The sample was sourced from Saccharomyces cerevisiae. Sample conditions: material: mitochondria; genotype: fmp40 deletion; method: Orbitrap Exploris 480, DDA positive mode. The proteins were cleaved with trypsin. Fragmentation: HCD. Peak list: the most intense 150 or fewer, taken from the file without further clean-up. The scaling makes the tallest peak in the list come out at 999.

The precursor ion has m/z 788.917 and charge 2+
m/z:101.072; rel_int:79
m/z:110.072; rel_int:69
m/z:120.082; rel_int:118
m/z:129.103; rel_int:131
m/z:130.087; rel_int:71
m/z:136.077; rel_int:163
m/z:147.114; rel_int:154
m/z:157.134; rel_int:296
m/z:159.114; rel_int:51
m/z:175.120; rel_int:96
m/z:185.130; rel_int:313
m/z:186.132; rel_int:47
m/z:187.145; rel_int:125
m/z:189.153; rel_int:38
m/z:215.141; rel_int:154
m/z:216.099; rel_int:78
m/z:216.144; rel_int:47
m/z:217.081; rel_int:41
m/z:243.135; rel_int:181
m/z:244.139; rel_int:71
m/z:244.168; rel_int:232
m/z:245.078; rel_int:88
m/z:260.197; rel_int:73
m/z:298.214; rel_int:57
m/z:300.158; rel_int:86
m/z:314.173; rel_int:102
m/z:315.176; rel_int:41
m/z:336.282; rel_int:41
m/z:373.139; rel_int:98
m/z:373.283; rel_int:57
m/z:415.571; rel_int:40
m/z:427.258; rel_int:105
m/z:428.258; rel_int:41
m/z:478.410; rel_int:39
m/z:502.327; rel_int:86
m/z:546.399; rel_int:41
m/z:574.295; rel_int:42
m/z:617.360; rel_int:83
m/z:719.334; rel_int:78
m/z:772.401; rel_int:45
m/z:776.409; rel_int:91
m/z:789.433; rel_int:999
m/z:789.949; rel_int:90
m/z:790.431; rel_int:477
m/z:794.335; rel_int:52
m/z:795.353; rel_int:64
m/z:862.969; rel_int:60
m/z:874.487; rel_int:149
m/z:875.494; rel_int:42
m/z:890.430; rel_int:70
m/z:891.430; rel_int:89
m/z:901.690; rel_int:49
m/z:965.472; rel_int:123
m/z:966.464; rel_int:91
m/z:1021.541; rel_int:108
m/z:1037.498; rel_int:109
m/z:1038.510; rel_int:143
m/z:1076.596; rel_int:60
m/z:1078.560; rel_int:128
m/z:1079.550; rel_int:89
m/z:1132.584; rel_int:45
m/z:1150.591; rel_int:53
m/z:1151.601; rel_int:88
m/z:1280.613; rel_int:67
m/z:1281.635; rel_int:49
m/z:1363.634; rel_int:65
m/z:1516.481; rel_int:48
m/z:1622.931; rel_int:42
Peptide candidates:
* IAIELFNTTTNDPK (firm, 99%)
PTMs: none
Calculated mass: 1575.8144 Da
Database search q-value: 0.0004
Peak annotations: imm. F (120.082), y1-H2O (129.103), y1-NH3 (130.087), y1 (147.114), a2 (157.134), b2 (185.130), b2+i (186.132), y2 (244.168), b3 (298.214), AIE internal (314.173), AIE internal+i (315.176), b4 (427.258), b4+i (428.258), y8 (890.430), y9 (1037.498), y10 (1150.591)